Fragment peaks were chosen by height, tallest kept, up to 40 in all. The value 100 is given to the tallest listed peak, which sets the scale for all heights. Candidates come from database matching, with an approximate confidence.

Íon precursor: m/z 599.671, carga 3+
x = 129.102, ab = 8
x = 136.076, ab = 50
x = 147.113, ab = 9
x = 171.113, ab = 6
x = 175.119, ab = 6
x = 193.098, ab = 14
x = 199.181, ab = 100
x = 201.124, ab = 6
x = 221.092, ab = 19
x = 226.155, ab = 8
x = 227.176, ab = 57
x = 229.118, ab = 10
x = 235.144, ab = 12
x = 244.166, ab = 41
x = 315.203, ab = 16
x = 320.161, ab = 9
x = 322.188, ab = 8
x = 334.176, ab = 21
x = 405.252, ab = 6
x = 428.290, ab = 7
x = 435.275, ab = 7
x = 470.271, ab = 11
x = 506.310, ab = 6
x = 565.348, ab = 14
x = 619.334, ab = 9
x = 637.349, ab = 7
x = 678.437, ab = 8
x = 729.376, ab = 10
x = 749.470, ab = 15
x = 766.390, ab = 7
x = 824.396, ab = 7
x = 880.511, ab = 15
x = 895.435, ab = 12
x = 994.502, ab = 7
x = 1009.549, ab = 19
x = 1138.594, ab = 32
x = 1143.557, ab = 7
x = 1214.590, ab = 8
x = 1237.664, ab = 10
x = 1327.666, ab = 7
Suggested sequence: ILIGYVEEMALHLAPK - 0.99
Theoretical neutral mass: 1795.9906 Da
Share of listed intensity explained: 84%
Cleavages seen: 13 of 15
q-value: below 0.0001
Protein match: Carveol dehydrogenase (FRAAL0316, Q0RTV6)
Species: Frankia alni
Observed mass: 1795.991 Da
Ion assignments:
- a2, 199.18
- b2, 227.18
- immonium Y, 136.08
- y2, 244.17
- y10, 1138.59
- int. IGY, 334.18
- int. GY, 221.09
- y9, 1009.55
- y3, 315.20
- y8, 880.51
- y7, 749.47
- y5, 565.35
- int. GY-CO, 193.10
- y13²⁺, 729.38
- y11, 1237.66
- int. VE, 229.12
- y1, 147.11
- int. GYV, 320.16
- y11²⁺, 619.33
- int. ALH, 322.19
- y1-H2O, 129.10
- y2-H2O, 226.16
- y6, 678.44
- y4, 428.29
- int. ALHL, 435.28
- int. VE-CO, 201.12
- int. IG, 171.11

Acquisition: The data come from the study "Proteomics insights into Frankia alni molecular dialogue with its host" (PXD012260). Taxonomy: Frankia alni ACN14a. Sample details: strain: ACN14a. Digestion of the proteins employed trypsin. Mass spectrometer used: Q Exactive.